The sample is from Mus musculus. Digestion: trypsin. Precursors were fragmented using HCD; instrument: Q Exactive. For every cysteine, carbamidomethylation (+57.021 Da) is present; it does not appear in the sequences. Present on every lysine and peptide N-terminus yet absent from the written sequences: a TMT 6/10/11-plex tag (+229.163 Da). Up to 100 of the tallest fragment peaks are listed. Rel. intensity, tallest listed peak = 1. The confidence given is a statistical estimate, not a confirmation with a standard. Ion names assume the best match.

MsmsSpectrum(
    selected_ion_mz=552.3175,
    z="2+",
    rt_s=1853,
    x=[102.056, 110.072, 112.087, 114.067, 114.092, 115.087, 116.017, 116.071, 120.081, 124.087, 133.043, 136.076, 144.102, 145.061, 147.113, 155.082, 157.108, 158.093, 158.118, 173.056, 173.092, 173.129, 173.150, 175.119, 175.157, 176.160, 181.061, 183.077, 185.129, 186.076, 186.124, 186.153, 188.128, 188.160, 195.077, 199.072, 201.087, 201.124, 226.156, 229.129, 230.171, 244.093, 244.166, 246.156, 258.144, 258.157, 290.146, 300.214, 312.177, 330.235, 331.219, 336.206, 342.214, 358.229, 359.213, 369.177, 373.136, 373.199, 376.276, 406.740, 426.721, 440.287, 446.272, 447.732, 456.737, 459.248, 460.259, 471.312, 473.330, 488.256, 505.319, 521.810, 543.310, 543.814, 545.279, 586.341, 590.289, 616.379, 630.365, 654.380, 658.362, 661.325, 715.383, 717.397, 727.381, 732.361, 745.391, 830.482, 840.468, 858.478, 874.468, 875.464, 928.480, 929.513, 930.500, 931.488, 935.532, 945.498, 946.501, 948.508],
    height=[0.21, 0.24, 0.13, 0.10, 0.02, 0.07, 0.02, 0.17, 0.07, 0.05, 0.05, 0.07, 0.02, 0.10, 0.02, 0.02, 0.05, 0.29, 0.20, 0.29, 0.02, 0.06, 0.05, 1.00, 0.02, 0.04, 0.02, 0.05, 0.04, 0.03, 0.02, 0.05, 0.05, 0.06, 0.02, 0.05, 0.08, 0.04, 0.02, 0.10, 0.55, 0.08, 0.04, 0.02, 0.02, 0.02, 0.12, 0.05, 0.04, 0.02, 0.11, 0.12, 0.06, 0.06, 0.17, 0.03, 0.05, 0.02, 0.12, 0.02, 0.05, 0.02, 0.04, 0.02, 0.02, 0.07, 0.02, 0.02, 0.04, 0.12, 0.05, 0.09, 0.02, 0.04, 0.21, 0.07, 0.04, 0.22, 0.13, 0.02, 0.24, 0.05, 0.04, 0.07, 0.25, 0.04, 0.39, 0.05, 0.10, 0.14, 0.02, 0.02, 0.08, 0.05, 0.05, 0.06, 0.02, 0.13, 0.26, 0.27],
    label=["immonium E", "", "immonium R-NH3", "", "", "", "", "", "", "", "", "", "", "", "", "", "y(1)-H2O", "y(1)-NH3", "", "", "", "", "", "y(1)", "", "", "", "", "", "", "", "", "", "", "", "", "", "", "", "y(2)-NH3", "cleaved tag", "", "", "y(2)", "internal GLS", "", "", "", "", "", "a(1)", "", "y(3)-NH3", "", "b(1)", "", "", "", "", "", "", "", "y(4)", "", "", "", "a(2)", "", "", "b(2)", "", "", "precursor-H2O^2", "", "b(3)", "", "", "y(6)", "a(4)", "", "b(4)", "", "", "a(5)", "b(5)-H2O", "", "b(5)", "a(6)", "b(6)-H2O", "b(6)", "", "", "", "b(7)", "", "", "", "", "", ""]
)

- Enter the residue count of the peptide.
  Residues: 8.

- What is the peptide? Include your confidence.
  EEGLSLAR
Estimated confidence: 99%
Alternative assignments: none close